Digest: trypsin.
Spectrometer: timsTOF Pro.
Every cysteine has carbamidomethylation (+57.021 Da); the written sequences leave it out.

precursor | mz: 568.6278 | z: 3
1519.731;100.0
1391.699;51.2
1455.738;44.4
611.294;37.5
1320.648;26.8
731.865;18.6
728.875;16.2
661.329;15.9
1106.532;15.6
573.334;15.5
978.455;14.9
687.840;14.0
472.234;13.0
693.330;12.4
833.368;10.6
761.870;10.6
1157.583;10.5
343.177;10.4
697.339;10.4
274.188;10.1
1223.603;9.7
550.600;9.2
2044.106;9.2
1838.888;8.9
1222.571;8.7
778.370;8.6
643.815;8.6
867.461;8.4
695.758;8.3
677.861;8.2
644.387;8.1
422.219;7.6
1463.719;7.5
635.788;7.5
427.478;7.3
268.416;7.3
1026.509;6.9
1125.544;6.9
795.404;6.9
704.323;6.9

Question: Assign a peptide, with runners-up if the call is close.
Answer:
  ALGAAVDKEM[+15.9949]EALDVR, 99%

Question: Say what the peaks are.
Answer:
* 274.19 = y2
* 343.18 = y6-NH3^2
* 573.33 = y5
* 611.29 = y10^2
* 687.84 = y12-NH3^2
* 731.87 = y13^2
* 978.46 = y8
* 1157.58 = y10-CH4SO
* 1320.65 = y11
* 1391.70 = y12
* 1455.74 = y14-CH4SO
* 1519.73 = y14

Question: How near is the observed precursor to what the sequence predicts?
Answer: Against the calculated m/z of 568.6259, the error is +3.3 ppm.